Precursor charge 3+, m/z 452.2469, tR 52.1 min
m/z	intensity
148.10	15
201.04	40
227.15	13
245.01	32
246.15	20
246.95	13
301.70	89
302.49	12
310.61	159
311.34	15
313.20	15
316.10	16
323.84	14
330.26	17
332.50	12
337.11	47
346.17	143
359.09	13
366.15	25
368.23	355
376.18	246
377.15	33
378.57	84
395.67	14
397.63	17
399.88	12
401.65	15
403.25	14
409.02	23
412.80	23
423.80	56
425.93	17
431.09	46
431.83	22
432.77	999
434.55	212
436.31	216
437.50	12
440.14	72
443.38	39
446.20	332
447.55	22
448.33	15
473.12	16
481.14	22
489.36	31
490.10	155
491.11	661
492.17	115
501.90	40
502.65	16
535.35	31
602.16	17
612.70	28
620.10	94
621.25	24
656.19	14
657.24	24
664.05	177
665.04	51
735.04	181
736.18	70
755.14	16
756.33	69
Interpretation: [TMT6plex]-FASEAEDK[TMT6plex]
Posterior probability: 99%
Runners-up: -
PTMs: a TMT 6/10/11-plex tag on the N-terminus and a TMT 6/10/11-plex tag on K8
Theoretical neutral mass: 1353.7182 Da
Error: +0.5 ppm
Share of listed intensity explained: 69%
Species: Mus musculus
Measured neutral mass: 1353.719 Da
Order not shown by the fragments: F1-E4
Annotation: y3++ 310.61, y4++ 346.17, b5++ 368.23, y1 376.18, b6++ 432.77, precursor-H2O+++ 446.20, b7++ or y7++ 490.10, y2 491.11, y2 13C 492.17, y3 620.10, y3 13C 621.25, b4 664.05, b4 13C 665.04, b5 735.04, b5 13C 736.18

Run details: The sample was taken from Mus musculus. Protein cleavage by trypsin. Precursors were fragmented using CID. Low-resolution MS/MS; allow 0.5 m/z on fragment masses.